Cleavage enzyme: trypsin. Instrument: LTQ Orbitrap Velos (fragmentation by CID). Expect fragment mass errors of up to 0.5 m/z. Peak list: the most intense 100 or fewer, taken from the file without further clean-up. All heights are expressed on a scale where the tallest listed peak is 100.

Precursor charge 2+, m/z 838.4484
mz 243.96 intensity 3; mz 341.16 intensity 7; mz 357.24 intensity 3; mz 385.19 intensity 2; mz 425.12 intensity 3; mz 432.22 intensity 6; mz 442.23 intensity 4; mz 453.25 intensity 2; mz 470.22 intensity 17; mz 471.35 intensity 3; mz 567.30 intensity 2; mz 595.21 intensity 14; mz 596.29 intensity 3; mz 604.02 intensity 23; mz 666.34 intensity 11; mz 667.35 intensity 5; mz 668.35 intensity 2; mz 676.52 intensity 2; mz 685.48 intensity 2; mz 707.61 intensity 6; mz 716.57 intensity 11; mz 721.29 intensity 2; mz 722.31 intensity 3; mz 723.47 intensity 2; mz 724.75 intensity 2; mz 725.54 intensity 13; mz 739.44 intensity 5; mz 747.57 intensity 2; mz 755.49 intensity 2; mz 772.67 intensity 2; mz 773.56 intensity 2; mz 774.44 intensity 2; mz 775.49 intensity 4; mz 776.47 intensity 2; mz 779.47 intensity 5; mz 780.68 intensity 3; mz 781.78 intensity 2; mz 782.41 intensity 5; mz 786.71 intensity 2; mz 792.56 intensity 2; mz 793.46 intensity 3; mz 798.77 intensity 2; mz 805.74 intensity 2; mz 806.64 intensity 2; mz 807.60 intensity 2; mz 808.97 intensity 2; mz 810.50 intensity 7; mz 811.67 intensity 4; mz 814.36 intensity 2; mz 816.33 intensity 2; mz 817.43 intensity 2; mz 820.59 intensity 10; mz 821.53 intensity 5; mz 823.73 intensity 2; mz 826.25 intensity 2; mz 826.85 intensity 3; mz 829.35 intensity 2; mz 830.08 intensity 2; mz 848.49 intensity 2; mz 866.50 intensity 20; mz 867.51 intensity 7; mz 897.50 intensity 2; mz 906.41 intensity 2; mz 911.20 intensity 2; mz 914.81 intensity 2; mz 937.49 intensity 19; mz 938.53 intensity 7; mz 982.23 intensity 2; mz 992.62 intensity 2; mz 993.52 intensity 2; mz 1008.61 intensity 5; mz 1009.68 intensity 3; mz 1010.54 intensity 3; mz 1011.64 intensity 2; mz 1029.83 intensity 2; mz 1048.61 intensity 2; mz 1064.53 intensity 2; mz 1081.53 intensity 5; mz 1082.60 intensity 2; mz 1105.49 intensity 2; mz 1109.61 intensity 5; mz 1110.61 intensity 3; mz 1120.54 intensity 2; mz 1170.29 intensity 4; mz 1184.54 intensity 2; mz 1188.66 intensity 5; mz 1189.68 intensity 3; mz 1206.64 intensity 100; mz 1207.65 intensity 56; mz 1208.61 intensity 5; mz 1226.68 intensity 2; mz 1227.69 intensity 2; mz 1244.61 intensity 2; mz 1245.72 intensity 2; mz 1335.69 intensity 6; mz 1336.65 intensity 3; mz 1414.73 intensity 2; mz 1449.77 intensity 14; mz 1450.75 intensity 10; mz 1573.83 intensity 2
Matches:
- IINEPTAASLAYGLDK - 40%
- IINEPTASALAYGLDK - 35%
These differ by one swap of neighbours.
Measured neutral mass: 1674.882 Da
Fragment ions, assuming the first:
mz,ion
432.22,y4
595.21,y5
666.34,y6
779.47,y7
866.50,y8
937.49,y9
1008.61,y10
1109.61,y11
1206.64,y12
604.02,y12++
1335.69,y13
1449.77,y14
725.54,y14++
341.16,b3
470.22,b4
739.44,b7
810.50,b8
897.50,b9
1010.54,b10
1081.53,b11
1244.61,b12
1414.73,b14
357.24,y3-H2O
1188.66,y12-H2O
716.57,y14-H2O++
453.25,b4-NH3
722.31,b7-NH3
793.46,b8-NH3
992.62,b10-H2O
1064.53,b11-NH3
442.23,a4
471.35,b4 13C
596.29,y5 13C
667.35,y6 13C
811.67,b8 13C
867.51,y8 13C
938.53,y9 13C
1009.68,y10 13C
1011.64,b10 13C
1082.60,b11 13C
1110.61,y11 13C
1207.65,y12 13C
1245.72,b12 13C
1336.65,y13 13C
1450.75,y14 13C